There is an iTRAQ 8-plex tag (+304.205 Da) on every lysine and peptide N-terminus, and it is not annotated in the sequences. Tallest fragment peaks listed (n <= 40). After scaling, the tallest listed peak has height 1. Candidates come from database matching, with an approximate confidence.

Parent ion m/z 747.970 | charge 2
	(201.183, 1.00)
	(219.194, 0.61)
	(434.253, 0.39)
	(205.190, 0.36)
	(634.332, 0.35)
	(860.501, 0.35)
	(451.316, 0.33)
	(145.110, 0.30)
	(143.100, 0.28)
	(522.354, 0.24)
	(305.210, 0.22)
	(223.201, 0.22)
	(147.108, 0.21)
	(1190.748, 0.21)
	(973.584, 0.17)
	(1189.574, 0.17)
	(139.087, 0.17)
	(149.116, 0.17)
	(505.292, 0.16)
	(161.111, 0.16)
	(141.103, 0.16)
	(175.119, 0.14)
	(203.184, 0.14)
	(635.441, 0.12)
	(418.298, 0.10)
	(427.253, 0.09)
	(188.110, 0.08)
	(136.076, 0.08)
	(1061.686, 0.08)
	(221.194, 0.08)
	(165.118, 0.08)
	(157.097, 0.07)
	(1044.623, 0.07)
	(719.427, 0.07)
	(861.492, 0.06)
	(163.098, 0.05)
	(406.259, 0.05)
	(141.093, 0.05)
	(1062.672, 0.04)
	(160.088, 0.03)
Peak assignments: [(305.210, "tag ion"), (406.259, "a1"), (427.253, "int. AELL"), (434.253, "b1"), (451.316, "y1"), (505.292, "b2"), (522.354, "y2"), (634.332, "b3"), (635.441, "y3"), (860.501, "b5"), (973.584, "b6"), (1044.623, "b7"), (1061.686, "y7")]
Call: EAELLIAK
Conf.: 0.99
Modified residues: only the fixed ones | Elemental formula: C54[13C]14H119N15[15N]2O19 | Monoisotopic mass: 1493.9279 Da | Share of listed intensity explained: 34% | Bonds covered: 6 of 7 | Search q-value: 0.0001 | Observed mass: 1493.925 Da

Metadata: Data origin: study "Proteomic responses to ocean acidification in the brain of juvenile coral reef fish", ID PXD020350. Sample from Acanthochromis polyacanthus. The sample: material: whole brain; time: juvenile, 5 weeks old; extract: protein, tryptic peptides, SCX fractionated; mixed channels: control and elevated CO2 (short-term, long-term, inter-generational) for sensitive and tolerant parental phenotypes. Proteins were proteolysed with trypsin. Spectrometer: Q Exactive HF.